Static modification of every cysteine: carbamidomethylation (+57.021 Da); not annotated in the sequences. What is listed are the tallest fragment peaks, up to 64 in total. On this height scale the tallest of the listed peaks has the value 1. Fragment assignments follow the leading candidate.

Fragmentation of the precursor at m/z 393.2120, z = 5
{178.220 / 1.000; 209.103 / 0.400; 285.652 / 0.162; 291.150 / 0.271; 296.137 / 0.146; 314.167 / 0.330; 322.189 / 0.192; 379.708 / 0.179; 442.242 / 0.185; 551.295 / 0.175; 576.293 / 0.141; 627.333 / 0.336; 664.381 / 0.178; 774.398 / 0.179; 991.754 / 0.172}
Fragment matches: y4 (442.242), y6++ +GA (285.652), y7 +G (627.333), y7++ (314.167), y8 +F (774.398), y9+++ +P (291.150), b2 +AH (209.103), b3 +L (322.189), b6 +GTA (551.295), b7 +L (664.381), internal-ASH (296.137)
Putative IDs:
- AHLGTALK[GG]ANPFGGASHAK	0.99
Elemental formula: C86H136N28O25
Theoretical neutral mass: 1961.0231 Da
Mass error: +0.2 ppm
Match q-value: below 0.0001
Protein match: Small ribosomal subunit protein uS12 (RPS23, P62266)
Position in protein: 30-48
Protein's organism: Homo sapiens
Precursor neutral mass: 1961.024 Da
Residues whose order the peaks leave open: A1-H2, G4-A6, K8-N10, G14-A15, S16-K19

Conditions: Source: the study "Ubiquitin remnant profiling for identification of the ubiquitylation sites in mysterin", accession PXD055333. Sample origin: Homo sapiens. The sample: strain: HEK293T; material: cells; genotype: mysterin RING finger and RZ finger mutant (H4014N/H4509A) overexpression; extract: K-ε-GG ubiquitin remnant peptide enrichment. Digested with trypsin. Fragmentation was carried out by HCD, with Orbitrap Fusion Lumos as the instrument.